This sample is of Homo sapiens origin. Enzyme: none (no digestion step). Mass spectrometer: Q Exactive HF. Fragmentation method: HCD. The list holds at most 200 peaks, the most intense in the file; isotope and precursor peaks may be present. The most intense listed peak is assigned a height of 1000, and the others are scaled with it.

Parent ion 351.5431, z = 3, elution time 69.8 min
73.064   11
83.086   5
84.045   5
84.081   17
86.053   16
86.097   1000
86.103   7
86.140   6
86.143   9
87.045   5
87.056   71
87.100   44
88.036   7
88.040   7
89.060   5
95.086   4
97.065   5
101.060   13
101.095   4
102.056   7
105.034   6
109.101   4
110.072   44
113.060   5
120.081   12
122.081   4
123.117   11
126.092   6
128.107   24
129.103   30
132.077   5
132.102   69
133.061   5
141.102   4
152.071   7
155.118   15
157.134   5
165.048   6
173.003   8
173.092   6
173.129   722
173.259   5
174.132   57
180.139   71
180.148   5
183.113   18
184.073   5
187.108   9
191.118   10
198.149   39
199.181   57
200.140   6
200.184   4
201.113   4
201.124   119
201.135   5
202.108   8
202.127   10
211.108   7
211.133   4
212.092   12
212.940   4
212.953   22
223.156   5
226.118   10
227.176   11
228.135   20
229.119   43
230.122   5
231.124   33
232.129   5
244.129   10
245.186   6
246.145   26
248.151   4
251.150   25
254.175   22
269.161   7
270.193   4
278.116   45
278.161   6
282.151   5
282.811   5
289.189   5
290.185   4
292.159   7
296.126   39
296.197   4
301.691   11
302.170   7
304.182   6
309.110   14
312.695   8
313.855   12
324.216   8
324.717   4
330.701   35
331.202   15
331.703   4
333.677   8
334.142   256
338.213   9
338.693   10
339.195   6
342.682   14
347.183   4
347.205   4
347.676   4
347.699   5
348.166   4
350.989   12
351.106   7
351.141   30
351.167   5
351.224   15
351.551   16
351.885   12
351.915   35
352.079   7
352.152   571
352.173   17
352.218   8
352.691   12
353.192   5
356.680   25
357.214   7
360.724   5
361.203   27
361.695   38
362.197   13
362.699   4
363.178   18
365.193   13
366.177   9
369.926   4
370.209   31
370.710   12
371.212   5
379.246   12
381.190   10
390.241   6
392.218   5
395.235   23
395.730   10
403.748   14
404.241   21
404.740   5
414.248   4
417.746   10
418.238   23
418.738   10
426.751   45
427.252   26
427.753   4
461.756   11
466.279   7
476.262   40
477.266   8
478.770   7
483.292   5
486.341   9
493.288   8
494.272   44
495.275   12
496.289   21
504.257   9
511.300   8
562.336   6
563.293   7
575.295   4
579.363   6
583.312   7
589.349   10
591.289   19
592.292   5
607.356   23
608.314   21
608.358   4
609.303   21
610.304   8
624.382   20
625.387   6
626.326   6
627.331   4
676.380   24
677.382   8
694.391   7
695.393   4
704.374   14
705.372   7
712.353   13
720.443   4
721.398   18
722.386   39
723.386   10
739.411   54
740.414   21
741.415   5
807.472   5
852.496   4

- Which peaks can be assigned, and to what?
  Imm-K-NH3	84.081
Imm-L/I	86.097
Imm-N	87.056
Imm-D	88.040
Imm-H	110.072
y1	132.102
a2	173.129
a2 isotope	174.132
b2-H2O	183.113
LI-CO internal	199.181
LI-CO internal isotope	200.184
b2	201.124
b2 isotope	202.127
HL-CO internal	223.156
LI internal	227.176
y2-H2O	228.135
y2-NH3	229.119
y2-NH3 isotope	230.122
DK internal	244.129
y2	246.145
HL internal	251.150
b3-H2O	296.197
y5-NH3++	304.182
y5++	312.695
b6-H2O++	338.693
b6-H2O++ isotope	339.195
b6++	347.699
IDK internal	357.214
y6-H2O++	361.203
y6-NH3++	361.695
y6-NH3++ isotope	362.197
y6-NH3++ 2nd isotope	362.699
HLN internal	365.193
y6++	370.209
y6++ isotope	370.710
y6++ 2nd isotope	371.212
KHL internal	379.246
DKH internal	381.190
b7-H2O++	395.235
b7-NH3++	395.730
b7++	404.241
b7++ isotope	404.740
y7-H2O++	417.746
y7-NH3++	418.238
y7-NH3++ isotope	418.738
y7++	426.751
y7++ isotope	427.252
y7++ 2nd isotope	427.753
y8++	483.292
KHLN internal	493.288
IDKH internal	494.272
IDKH internal isotope	495.275
y4	496.289
y5-NH3	607.356
y5-NH3 isotope	608.358
y5	624.382
y5 isotope	625.387
b6-H2O	676.380
b6-H2O isotope	677.382
b6	694.391
b6 isotope	695.393
y6-H2O	721.398
y6-NH3	722.386
y6-NH3 isotope	723.386
y6	739.411
y6 isotope	740.414
y6 2nd isotope	741.415
b7	807.472
y7	852.496

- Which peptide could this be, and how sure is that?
  SLIDKHLNL, confident

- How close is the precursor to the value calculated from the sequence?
  The error is +4.6 ppm, given a calculated m/z of 351.5415.

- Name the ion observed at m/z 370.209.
  That's y6++ at m/z 370.209, in other words the last 6 residues (DKHLNL), charge 2+.